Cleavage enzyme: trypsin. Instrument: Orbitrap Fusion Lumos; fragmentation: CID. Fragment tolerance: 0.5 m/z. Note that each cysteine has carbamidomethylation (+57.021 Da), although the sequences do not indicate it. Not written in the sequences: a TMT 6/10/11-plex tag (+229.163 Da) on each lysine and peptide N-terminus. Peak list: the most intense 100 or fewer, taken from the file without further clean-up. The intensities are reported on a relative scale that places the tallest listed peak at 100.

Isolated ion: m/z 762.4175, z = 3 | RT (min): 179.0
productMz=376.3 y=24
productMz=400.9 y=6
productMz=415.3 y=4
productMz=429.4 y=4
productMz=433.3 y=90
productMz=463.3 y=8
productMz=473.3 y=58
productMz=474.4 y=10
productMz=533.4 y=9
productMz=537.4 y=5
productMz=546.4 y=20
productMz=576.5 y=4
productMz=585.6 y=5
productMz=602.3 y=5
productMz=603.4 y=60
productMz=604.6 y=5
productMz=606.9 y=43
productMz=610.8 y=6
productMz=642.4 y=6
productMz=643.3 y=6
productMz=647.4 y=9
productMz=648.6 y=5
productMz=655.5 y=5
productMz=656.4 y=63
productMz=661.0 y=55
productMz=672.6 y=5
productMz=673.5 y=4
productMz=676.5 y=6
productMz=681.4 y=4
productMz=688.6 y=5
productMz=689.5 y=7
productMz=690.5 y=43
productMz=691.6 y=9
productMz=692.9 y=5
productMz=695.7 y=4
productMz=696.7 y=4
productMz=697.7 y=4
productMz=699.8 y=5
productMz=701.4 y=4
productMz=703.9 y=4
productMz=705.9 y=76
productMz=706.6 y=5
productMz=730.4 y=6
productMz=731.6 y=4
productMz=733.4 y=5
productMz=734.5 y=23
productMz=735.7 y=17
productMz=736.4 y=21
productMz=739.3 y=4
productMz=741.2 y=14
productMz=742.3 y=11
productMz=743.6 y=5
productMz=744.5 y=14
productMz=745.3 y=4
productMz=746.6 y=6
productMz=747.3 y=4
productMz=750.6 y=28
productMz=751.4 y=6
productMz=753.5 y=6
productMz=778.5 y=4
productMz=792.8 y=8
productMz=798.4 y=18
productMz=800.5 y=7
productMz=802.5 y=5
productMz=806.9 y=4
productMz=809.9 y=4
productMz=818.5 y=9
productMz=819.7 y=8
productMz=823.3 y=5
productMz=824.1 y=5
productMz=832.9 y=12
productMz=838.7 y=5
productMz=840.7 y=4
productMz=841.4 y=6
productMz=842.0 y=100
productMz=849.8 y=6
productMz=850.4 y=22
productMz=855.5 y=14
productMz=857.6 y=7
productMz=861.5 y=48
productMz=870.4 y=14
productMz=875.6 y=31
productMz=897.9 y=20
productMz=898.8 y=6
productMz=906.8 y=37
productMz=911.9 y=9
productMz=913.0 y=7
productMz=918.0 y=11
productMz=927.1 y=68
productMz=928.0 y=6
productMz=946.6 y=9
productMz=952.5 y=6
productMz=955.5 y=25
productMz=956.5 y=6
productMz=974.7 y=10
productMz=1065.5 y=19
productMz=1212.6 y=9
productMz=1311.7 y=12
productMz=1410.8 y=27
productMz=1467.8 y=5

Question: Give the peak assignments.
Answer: 376.3 [y(1) +K], 433.3 [y(2) +G], 546.4 [y(3) +L], 603.4 [y(4) +G], 690.5 [y(5) +S], 818.5 [y(6) +Q], 875.6 [y(7) +G], 974.7 [y(8) +V], 537.4 [y(9)^2 +V], 610.8 [y(10)^2 +M(+15.99)], 952.5 [b(6)], 1065.5 [b(7) +I], 533.4 [b(7)^2], 1212.6 [b(8) +M(+15.99)], 606.9 [b(8)^2], 1311.7 [b(9) +V], 656.4 [b(9)^2], 1410.8 [b(10) +V], 705.9 [b(10)^2], 1467.8 [b(11) +G], 734.5 [b(11)^2], 842.0 [b(13)^2 +QS], 870.4 [b(14)^2 +G], 927.1 [b(15)^2 +L], 857.6 [y(7)-H2O], 647.4 [b(9)-H2O^2], 832.9 [b(13)-H2O^2], 861.5 [b(14)-H2O^2], 918.0 [b(15)-H2O^2], 946.6 [b(16)-H2O^2], 798.4 [b(12)^2 or y(13)^2], 955.5 [b(16)^2 or y(16)-H2O^2], 604.6 [y(4)+i], 691.6 [y(5)+i]

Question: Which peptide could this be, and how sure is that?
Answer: QGFEFNIM(+15.99)VVGQSGLGK
ID confidence: firm, 99%

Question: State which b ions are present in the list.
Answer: b6, b7, b8, b9, b10, b11, b13, b14 and b15.

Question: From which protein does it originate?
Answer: Septin-9 (SEPTIN9, Q9UHD8), residues 295 to 311.